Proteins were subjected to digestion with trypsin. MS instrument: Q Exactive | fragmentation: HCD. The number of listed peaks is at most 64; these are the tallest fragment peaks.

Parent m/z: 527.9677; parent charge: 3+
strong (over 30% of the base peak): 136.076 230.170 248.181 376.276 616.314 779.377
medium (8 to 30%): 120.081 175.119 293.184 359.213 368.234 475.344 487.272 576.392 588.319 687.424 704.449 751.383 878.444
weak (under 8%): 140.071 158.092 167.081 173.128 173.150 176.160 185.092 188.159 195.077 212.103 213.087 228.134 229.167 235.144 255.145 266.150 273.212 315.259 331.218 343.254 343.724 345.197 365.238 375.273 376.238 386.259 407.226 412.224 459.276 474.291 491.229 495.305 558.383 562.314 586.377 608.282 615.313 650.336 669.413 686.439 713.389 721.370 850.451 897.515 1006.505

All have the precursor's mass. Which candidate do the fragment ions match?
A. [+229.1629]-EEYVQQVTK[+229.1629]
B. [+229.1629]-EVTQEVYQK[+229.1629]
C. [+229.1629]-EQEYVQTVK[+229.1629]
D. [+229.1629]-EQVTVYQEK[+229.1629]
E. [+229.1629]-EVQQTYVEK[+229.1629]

Candidate C.

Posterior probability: 0.99
Matched peaks: immonium Y at 136.076, internal VQ at 228.134, whole tag at 230.170, a1 at 331.218, y4-H2O^2+ at 343.724, b1 at 359.213, y1 at 376.276, a2 at 459.276, y2 at 475.344, b2 at 487.272, y3-H2O at 558.383, y3 at 576.392, a3 at 588.319, b3 at 616.314, y4-H2O at 686.439, y4-NH3 at 687.424, y4 at 704.449, a4 at 751.383, b4 at 779.377, a5 at 850.451, b5 at 878.444, b6 at 1006.505